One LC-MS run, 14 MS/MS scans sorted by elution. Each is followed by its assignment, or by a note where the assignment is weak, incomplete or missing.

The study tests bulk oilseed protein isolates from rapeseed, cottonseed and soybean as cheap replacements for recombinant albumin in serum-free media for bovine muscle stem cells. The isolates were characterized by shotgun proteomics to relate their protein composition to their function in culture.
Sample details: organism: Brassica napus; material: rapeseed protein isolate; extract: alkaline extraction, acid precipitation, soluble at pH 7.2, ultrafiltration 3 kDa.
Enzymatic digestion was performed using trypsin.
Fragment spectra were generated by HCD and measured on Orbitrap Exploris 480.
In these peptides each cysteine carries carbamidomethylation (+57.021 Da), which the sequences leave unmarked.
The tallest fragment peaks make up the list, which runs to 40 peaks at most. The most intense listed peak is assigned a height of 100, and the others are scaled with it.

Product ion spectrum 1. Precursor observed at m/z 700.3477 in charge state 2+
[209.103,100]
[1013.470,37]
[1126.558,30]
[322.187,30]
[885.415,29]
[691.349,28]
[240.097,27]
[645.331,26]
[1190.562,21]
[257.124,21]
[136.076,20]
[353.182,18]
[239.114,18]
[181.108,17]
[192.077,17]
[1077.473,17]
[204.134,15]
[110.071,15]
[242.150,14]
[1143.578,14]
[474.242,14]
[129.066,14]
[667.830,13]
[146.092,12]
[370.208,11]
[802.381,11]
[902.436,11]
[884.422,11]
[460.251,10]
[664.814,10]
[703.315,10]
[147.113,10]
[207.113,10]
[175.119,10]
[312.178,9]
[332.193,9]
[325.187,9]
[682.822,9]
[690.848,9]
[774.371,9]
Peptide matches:
  QQIQQQ(+0.98)GQQQGK (95%)
Share of listed intensity explained: 38% | Bonds covered: 9 of 11
What each peak is:
147.113  y1
204.134  y2
239.114  b2-H2O
240.097  b2-NH3
242.150  int(QI)
257.124  b2
332.193  y3
353.182  b3-NH3
370.208  b3
460.251  y4
645.331  y6
691.349  p-H2O(2+)
774.371  y7
902.436  y8
1013.470  y9-NH3
1143.578  y10

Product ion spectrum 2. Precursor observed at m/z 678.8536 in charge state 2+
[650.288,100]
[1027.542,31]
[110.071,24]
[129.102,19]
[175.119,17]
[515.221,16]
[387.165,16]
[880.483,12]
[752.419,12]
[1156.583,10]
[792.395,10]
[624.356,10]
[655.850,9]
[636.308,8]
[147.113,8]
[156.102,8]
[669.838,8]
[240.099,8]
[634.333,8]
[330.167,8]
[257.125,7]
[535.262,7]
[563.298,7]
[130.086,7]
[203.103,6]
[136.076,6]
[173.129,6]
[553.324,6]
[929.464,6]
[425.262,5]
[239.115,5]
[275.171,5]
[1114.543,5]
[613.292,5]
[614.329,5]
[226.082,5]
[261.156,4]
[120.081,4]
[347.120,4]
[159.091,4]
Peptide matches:
  K(+72.02)EFQQAQHLR (75%)
What each peak is:
110.071  imm. H
120.081  imm. F
173.129  a1
175.119  y1
330.167  b2
425.262  y3
535.262  b8(2+)
553.324  y4
624.356  y5
669.838  p-H2O(2+)
752.419  y6
880.483  y7
1027.542  y8
1156.583  y9

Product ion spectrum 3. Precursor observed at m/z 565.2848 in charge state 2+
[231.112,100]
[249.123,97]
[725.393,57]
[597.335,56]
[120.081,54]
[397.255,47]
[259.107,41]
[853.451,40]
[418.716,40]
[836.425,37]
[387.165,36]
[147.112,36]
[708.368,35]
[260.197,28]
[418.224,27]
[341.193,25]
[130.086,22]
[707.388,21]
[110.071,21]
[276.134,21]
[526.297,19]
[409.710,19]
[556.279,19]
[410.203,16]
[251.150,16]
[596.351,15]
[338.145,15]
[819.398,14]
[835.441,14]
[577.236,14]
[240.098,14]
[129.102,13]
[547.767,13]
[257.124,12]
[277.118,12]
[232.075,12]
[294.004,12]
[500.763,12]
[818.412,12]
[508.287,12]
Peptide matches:
  EFQQAQ(+0.98)HLK (99%)
Share of listed intensity explained: 71% | Bonds covered: 8 of 8
What each peak is:
110.071  imm. H
120.081  imm. F
129.102  y1-H2O
130.086  y1-NH3
147.112  y1
249.123  a2
251.150  int(HL)
257.124  int(QQ)
259.107  b2-H2O
260.197  y2
276.134  int(FQ)
277.118  b2
338.145  int(AQ(+0.98)H)
387.165  b3-H2O
397.255  y3
418.716  y7-NH3(2+)
500.763  y8(2+)
508.287  y4-H2O
526.297  y4
556.279  p-H2O(2+)
597.335  y5
708.368  y6-NH3
725.393  y6
836.425  y7-NH3
853.451  y7

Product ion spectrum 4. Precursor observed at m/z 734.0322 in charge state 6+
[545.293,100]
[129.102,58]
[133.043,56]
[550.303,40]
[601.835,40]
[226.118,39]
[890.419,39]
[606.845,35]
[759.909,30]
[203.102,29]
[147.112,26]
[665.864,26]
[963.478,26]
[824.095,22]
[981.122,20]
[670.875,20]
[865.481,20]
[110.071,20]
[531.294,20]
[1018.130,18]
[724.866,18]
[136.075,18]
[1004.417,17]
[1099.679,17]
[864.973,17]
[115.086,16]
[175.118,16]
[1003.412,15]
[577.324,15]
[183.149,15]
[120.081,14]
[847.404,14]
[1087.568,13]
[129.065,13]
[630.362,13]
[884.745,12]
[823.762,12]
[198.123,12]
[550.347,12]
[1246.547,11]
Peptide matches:
  PQGPQQRPPLLQQCCN(+0.98)ELHQEEPLCVCPTLKGASKAVK with an M+2 precursor (50%)
  PQGPQQRPPLLQQCCNELHQ(+0.98)EEPLCVCPTLKGASKAVK with an M+2 precursor (15%)
  PQGPQQRPPLLQQCCNELHQEEPLCVCPTLKGASKAVK with an M+3 precursor (15%)
  PQGPQQRPPLLQQ(+0.98)CCNELHQEEPLCVCPTLKGASKAVK with an M+2 precursor (10%)
Deamidation and a 13C precursor both add about 1 Da.
What each peak is (first sequence):
110.071  imm. H
129.102  y1-H2O
133.043  imm. C(cam)
147.112  y1
198.123  a2
226.118  b2
550.303  b10(2+)
550.347  y11(2+)
606.845  b11(2+)
630.362  y12(2+)
670.875  b12(2+)
759.909  y14(2+)
847.404  b21(3+)
864.973  y16(2+)
865.481  y16(2+) iso1
890.419  b22(3+)
1099.679  y11

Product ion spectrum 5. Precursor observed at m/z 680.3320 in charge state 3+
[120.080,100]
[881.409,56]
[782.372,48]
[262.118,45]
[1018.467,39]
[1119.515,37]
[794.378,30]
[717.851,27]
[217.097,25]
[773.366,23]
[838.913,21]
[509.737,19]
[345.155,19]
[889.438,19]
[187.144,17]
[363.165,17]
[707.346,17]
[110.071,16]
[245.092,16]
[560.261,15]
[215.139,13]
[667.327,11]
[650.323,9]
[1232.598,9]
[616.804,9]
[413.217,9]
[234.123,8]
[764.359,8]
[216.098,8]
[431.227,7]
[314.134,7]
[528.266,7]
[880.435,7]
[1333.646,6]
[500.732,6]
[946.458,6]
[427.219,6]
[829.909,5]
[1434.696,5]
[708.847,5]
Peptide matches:
  FNTIETTLTHSSGPASYGR (99%)
Share of listed intensity explained: 91% | Bonds covered: 13 of 18
What each peak is:
110.071  imm. H
120.080  imm. F
187.144  int(TI-CO)
215.139  int(TI)
216.098  int(NT)
234.123  a2
245.092  b2-NH3
262.118  b2
345.155  b3-H2O
363.165  b3
500.732  y10-H2O(2+)
509.737  y10(2+)
560.261  y11(2+)
616.804  y12(2+)
650.323  y6
667.327  y13(2+)
707.346  y7
708.847  y14-H2O(2+)
717.851  y14(2+)
773.366  y15-H2O(2+)
782.372  y15(2+)
794.378  y8
829.909  y16-H2O(2+)
838.913  y16(2+)
880.435  y17-H2O(2+)
881.409  y9
889.438  y17(2+)
946.458  y18(2+)
1018.467  y10
1119.515  y11
1232.598  y12
1333.646  y13
1434.696  y14

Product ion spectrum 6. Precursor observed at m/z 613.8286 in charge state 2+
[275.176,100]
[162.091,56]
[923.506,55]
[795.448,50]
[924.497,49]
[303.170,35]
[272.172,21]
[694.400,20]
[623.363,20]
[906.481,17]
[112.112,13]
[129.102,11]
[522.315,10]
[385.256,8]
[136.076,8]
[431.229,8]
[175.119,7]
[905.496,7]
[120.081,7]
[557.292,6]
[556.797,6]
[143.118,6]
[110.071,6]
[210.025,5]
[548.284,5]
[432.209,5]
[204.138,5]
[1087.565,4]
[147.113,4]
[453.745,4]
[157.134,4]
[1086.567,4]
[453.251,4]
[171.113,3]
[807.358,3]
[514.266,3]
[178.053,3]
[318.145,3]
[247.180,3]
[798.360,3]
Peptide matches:
  (+26.02)-IYETATHLPR (65%)
What each peak is:
110.071  imm. H
112.112  a1
136.076  imm. Y
175.119  y1
272.172  y2
275.176  a2
303.170  b2
385.256  y3
432.209  b3
453.745  y8-H2O(2+)
522.315  y4
623.363  y5
694.400  y6
795.448  y7
906.481  y8-H2O
924.497  y8

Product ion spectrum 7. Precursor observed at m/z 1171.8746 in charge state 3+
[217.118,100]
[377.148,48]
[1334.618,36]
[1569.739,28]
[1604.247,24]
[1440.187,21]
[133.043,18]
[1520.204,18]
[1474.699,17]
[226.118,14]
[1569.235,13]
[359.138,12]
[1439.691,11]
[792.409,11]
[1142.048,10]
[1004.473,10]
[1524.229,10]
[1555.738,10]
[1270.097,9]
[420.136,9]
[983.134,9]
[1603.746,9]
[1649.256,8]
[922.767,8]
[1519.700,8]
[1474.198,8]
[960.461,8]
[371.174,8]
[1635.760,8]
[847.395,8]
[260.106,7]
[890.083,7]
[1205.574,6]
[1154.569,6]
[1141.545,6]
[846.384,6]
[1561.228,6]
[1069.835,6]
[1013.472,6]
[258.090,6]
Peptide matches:
  PQGPQQRPPLLQQCCNELHQEEPLCVCPT (90%)
Share of listed intensity explained: 72% | Bonds covered: 10 of 28
What each peak is:
133.043  imm. C(cam)
217.118  y2
226.118  b2
258.090  int(CP)
260.106  int(CV)
359.138  y3-H2O
371.174  int(PLC)
377.148  y3
420.136  int(CVC)
792.409  b7
846.384  y7
1141.545  b19(2+)
1142.048  b19(2+) iso1
1205.574  b20(2+)
1270.097  b21(2+)
1334.618  b22(2+)
1439.691  b24(2+)
1440.187  b24(2+) iso1
1519.700  b25(2+)
1520.204  b25(2+) iso1
1569.235  b26(2+)
1569.739  b26(2+) iso1
1649.256  b27(2+)

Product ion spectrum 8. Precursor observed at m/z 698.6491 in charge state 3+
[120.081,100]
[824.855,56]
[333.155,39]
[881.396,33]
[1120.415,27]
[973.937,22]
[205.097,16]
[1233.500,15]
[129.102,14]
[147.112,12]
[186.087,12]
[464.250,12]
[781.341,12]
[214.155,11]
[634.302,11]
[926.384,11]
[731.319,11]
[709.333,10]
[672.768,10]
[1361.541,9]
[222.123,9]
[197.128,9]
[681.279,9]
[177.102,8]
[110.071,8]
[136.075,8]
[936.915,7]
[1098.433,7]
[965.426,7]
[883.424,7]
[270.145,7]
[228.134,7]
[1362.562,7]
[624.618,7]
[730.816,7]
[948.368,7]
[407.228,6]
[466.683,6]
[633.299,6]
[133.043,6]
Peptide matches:
  FGQISTVQIGDGCGGMGPYK and a sodium ion in place of a proton (+21.982 Da), position not fixed by the fragments (90%)
What each peak is:
120.081  imm. F
129.102  y1-H2O
133.043  imm. C(cam)
136.075  imm. Y
147.112  y1
177.102  a2
186.087  int(GQ)
205.097  b2
228.134  int(VQ)
333.155  b3
407.228  y3
464.250  y4
672.768  y13-NH3(2+)
681.279  y13(2+)
709.333  y7
730.816  y14(2+)
731.319  y14(2+) iso1
781.341  y15(2+)
824.855  y16(2+)
881.396  y17(2+)
926.384  y9
936.915  y18-NH3(2+)
965.426  y19-NH3(2+)
973.937  y19(2+)
1120.415  y11
1233.500  y12

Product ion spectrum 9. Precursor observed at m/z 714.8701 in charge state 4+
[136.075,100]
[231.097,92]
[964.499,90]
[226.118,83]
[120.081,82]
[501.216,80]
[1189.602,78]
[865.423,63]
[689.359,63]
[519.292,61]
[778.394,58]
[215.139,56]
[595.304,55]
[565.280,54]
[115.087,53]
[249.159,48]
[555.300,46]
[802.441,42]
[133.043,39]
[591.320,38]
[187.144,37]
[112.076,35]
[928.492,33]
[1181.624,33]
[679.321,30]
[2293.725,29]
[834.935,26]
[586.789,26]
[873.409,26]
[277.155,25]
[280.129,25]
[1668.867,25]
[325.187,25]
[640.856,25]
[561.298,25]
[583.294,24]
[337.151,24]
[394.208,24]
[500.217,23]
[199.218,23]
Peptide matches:
  IYQTATHLPRVCNIPQVSVCPFQK (40%)
What each peak is:
120.081  imm. F
133.043  imm. C(cam)
136.075  imm. Y
226.118  int(PQ)
249.159  a2
277.155  b2
325.187  int(NIP)
519.292  y4
586.789  y10-NH3(2+)
591.320  b10(2+)
595.304  y10(2+)
640.856  b11(2+)
679.321  y5
778.394  y6
865.423  y7
928.492  b8
964.499  y8
1181.624  b10
1189.602  y10

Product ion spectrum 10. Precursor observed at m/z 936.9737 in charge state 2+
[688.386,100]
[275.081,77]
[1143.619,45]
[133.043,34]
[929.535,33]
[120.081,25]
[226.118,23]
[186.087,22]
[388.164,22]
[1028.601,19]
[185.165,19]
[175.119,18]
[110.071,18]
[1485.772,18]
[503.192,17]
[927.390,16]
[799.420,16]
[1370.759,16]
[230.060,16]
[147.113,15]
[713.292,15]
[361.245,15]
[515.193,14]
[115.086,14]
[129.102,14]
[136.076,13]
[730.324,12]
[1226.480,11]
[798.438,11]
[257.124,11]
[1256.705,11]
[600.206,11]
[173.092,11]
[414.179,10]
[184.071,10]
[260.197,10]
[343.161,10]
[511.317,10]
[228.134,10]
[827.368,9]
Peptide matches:
  CNLDNLDVLQPTETIK (99%)
Share of listed intensity explained: 71% | Bonds covered: 11 of 15
What each peak is:
129.102  y1-H2O
133.043  a1
147.113  y1
226.118  int(QP)
228.134  int(NL)
260.197  y2
275.081  b2
343.161  int(NLD)
361.245  y3
388.164  b3
503.192  b4
600.206  b5-NH3
688.386  y6
713.292  b6-NH3
730.324  b6
798.438  y7-H2O
799.420  y7-NH3
927.390  b8-NH3
929.535  y8
1028.601  y9
1143.619  y10
1256.705  y11
1370.759  y12
1485.772  y13

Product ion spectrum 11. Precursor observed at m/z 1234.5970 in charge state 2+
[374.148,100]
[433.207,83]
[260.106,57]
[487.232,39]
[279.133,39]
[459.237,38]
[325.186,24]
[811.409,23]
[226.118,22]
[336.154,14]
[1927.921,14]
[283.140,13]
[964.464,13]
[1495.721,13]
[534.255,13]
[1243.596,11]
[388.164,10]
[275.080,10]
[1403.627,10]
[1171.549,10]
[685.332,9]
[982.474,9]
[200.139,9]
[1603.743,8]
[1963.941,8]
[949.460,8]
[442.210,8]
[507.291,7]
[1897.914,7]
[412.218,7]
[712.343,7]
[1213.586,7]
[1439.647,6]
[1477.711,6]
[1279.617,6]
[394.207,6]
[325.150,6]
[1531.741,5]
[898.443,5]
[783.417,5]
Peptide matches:
  VCNIPQVSICPFQK(+162.05)TTPGPY (90%)
Share of listed intensity explained: 78% | Bonds covered: 11 of 19
What each peak is:
226.118  int(PQ)
260.106  b2
275.080  int(CN)
279.133  y2
325.186  int(NIP)
336.154  y3
374.148  b3
388.164  int(CNI)
412.218  int(PQVS)
433.207  y4
459.237  a4
487.232  b4
534.255  y5
685.332  int(PQVSIC)
712.343  b6
783.417  a7
811.409  b7
898.443  b8
982.474  y16-H2O(2+)
1171.549  b10
1279.617  y10-H2O
1439.647  y11-H2O
1963.941  y16-H2O

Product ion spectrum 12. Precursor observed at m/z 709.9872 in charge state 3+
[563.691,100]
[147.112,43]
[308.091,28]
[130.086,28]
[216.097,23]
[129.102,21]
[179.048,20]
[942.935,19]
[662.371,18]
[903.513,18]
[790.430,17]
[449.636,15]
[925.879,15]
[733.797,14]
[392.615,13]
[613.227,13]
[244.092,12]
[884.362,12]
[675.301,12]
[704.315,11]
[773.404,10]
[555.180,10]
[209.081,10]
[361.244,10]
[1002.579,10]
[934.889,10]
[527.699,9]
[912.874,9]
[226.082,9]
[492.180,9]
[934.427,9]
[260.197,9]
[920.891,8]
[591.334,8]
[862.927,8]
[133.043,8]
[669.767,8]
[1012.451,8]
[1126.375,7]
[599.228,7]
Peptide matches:
  NECNLDNLDVLQATETIK, carrying a calcium ion in place of two protons (+37.947 Da) at an undetermined site (90%)
What each peak is:
129.102  y1-H2O
130.086  y1-NH3
133.043  imm. C(cam)
147.112  y1
216.097  a2
226.082  b2-H2O
244.092  b2
260.197  y2
361.244  y3
591.334  y5
662.371  y6
704.315  p-NH3(3+)
773.404  y7-NH3
790.430  y7
862.927  y15(2+)
903.513  y8
934.427  y16-NH3(2+)
942.935  y16(2+)
1002.579  y9
1126.375  b9

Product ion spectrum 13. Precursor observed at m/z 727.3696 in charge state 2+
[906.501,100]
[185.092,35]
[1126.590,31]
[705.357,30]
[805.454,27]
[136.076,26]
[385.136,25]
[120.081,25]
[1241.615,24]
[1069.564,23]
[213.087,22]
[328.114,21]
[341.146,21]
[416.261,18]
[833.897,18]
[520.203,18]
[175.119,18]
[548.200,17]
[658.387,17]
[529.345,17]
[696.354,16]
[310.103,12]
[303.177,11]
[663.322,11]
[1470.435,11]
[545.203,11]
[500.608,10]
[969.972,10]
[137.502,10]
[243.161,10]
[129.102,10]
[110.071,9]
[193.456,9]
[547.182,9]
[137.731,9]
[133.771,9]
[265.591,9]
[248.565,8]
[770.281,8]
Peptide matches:
  DPDGYVFELIQR with an M+2 precursor (90%)
Share of listed intensity explained: 43% | Bonds covered: 10 of 11
What each peak is:
120.081  imm. F
136.076  imm. Y
175.119  y1
185.092  a2
213.087  b2
303.177  y2
310.103  b3-H2O
328.114  b3
385.136  b4
416.261  y3
520.203  a5
529.345  y4
548.200  b5
658.387  y5
805.454  y6

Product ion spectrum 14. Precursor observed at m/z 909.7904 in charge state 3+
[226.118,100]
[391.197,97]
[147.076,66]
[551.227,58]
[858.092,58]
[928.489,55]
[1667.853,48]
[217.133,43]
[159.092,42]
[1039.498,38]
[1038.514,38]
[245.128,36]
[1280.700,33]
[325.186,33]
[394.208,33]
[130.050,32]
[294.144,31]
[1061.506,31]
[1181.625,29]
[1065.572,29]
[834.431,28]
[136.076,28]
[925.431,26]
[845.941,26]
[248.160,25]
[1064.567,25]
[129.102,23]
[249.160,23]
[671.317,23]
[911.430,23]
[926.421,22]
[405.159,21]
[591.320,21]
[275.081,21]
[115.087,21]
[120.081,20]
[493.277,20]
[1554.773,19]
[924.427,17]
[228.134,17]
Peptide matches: unknown